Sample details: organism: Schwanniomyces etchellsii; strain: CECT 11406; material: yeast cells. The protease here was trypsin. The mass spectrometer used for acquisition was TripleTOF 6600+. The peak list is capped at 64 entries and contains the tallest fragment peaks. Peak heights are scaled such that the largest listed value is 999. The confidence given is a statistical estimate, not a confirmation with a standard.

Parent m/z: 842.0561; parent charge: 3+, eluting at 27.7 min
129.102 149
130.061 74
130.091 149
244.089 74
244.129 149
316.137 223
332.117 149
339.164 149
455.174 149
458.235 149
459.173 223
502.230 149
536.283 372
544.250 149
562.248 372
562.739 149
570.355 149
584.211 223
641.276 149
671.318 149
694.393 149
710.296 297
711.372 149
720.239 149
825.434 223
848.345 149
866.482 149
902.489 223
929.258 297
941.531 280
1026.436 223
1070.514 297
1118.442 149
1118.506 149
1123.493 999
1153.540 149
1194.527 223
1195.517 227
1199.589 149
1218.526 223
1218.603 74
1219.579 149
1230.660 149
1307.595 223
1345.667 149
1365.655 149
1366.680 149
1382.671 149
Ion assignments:
1123.49 y11
562.25 y11^2+
1194.53 y12
1026.44 y10
129.10 y1-H2O
Interpretation: EMSLQQSAQDVLAPGSESAFGDEK
Estimated confidence: 60%
Observed mass: 2523.146 Da